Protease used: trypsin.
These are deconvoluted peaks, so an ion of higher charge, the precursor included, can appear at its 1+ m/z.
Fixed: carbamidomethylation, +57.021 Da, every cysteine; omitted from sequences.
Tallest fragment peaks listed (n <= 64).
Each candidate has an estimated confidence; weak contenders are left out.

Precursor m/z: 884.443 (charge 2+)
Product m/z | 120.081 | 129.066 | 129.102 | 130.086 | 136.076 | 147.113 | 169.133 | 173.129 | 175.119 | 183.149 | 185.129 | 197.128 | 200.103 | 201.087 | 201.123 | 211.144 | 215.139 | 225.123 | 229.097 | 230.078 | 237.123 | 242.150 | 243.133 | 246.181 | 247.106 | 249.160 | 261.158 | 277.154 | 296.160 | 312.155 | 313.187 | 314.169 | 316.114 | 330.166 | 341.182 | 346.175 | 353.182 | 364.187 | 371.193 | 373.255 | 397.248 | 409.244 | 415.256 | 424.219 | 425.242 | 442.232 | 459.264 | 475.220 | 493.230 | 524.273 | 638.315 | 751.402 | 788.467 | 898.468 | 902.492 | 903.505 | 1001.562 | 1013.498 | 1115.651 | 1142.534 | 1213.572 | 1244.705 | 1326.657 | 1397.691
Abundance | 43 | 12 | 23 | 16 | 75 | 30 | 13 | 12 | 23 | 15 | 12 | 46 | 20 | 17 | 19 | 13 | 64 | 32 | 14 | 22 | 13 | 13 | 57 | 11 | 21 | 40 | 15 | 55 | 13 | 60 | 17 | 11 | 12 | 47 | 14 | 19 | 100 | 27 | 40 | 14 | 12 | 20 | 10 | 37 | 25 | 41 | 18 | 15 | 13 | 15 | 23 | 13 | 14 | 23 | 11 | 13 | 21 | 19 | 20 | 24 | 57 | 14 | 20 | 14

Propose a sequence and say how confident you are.
1. EIQALAEDFLNDYVK - very strong

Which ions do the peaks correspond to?
353.182 [b3-H2O], 136.076 [Y immonium], 215.139 [a2], 243.133 [b2], 1213.572 [y10], 120.081 [F immonium], 442.232 [b4], 371.193 [b3], 424.219 [b4-H2O], 225.123 [b2-H2O], 147.113 [y1], 1142.534 [y9], 129.102 [y1-H2O], 638.315 [y5], 898.468 [y7], 230.078 [int ND], 200.103 [int QA], 1326.657 [y11], 409.244 [y3], 1013.498 [y8], 313.187 [int IQA], 201.087 [int AE], 130.086 [y1-NH3], 261.158 [int FL], 524.273 [y4], 1397.691 [y12], 296.160 [int LAE-H2O], 242.150 [int IQ], 751.402 [y6], 316.114 [int AED], 185.129 [int AL], 246.181 [y2], 314.169 [int LAE]